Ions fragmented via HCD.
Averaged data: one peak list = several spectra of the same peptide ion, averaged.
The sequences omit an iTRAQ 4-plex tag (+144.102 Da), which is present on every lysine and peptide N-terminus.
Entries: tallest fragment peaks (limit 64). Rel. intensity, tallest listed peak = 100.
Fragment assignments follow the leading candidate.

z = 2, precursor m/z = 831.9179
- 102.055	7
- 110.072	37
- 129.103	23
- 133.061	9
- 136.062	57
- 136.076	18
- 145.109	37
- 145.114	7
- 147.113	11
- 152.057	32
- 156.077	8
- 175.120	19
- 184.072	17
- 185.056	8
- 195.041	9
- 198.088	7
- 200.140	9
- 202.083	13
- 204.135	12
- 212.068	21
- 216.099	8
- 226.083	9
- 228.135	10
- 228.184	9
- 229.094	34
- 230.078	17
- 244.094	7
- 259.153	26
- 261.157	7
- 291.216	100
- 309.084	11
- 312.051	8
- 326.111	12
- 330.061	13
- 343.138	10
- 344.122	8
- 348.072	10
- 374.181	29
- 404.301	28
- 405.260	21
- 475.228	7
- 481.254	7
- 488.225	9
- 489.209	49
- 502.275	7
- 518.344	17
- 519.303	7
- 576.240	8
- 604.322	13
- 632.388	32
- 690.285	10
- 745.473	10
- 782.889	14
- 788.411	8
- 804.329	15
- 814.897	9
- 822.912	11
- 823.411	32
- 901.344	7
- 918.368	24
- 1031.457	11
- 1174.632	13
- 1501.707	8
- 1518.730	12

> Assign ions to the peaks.
cleaved tag 145.109
b1 259.153
y1 291.216
internal NNN 343.138
b2 374.181
y2 404.301
b3 489.209
y3 518.344
b4 576.240
y4 632.388
b5 690.285
y5 745.473
b6 804.329
precursor-H2O(2+) 822.912
precursor-NH3(2+) 823.411
b7-NH3 901.344
b7 918.368
b8 1031.457
y9 1174.632

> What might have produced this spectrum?
NDDSNNNINNIK
Confidence: 99%

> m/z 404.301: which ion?
m/z 404.301, ion y2, the last 2 residues (IK), charge 1+.

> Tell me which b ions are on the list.
b1, b2, b3, b4, b5, b6, b7 and b8.

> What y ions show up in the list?
y1, y2, y3, y4, y5 and y9.